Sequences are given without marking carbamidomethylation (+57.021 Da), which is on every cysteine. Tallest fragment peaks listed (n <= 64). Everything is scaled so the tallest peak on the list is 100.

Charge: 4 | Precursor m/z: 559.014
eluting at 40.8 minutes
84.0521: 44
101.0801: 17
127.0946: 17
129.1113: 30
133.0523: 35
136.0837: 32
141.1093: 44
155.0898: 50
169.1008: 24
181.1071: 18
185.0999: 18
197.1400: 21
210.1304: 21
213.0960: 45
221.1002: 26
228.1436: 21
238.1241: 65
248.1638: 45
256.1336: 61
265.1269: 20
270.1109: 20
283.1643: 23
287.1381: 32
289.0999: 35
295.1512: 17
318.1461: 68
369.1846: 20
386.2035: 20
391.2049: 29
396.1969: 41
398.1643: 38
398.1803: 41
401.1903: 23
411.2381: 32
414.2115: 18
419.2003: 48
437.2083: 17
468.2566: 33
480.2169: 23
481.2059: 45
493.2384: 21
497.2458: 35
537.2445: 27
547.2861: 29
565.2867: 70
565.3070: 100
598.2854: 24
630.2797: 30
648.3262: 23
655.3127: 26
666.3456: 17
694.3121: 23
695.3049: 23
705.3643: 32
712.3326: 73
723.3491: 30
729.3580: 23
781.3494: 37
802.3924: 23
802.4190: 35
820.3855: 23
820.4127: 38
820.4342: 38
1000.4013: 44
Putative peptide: VPDGQTGGCQPASGTPGTPGYTK (90%)
PTMs: only the fixed ones
Elemental formula: C93H145N27O35S
Calculated mass: 2232.0117 Da
Explained intensity: 38%
Cleavages seen: 11 of 22
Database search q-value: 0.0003
Order not fixed by the main ion series: V1-G4, C9-Q10, P11-T15, P16-G17, G20-Y21, T22-K23
Matched peaks:
84.0521: 44 (unassigned)
101.0801: 17 (unassigned)
127.0946: 17 (unassigned)
129.1113: 30 (unassigned)
133.0523: 35 (unassigned)
136.0837: 32 (unassigned)
141.1093: 44 (unassigned)
155.0898: 50 (unassigned)
169.1008: 24 (unassigned)
181.1071: 18 (unassigned)
185.0999: 18 (unassigned)
197.1400: 21 (unassigned)
210.1304: 21 (unassigned)
213.0960: 45 (unassigned)
221.1002: 26 (unassigned)
228.1436: 21 (unassigned)
238.1241: 65 (unassigned)
248.1638: 45 (y_2)
256.1336: 61 (unassigned)
265.1269: 20 (unassigned)
270.1109: 20 (internal PDG)
283.1643: 23 (unassigned)
287.1381: 32 (internal GQT)
289.0999: 35 (unassigned)
295.1512: 17 (unassigned)
318.1461: 68 (internal PGY)
369.1846: 20 (b_4)
386.2035: 20 (unassigned)
391.2049: 29 (unassigned)
396.1969: 41 (unassigned)
398.1643: 38 (unassigned)
398.1803: 41 (unassigned)
401.1903: 23 (unassigned)
411.2381: 32 (unassigned)
414.2115: 18 (unassigned)
419.2003: 48 (unassigned)
437.2083: 17 (unassigned)
468.2566: 33 (y_4)
480.2169: 23 (b_5-NH3)
481.2059: 45 (unassigned)
493.2384: 21 (unassigned)
497.2458: 35 (b_5)
537.2445: 27 (unassigned)
547.2861: 29 (y_5-H2O)
565.2867: 70 (unassigned)
565.3070: 100 (y_5)
598.2854: 24 (b_6)
630.2797: 30 (unassigned)
648.3262: 23 (y_6-H2O)
655.3127: 26 (b_7)
666.3456: 17 (y_6)
694.3121: 23 (b_8-H2O)
695.3049: 23 (b_8-NH3)
705.3643: 32 (y_7-H2O)
712.3326: 73 (b_8)
723.3491: 30 (unassigned)
729.3580: 23 (unassigned)
781.3494: 37 (y_16-NH3^2+)
802.3924: 23 (unassigned)
802.4190: 35 (y_8-H2O)
820.3855: 23 (unassigned)
820.4127: 38 (y_8)
820.4342: 38 (unassigned)
1000.4013: 44 (b_10)

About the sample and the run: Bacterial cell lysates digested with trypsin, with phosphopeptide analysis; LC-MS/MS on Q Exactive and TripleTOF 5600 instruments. The sample: organism: Helicobacter pylori. Cleaved with trypsin.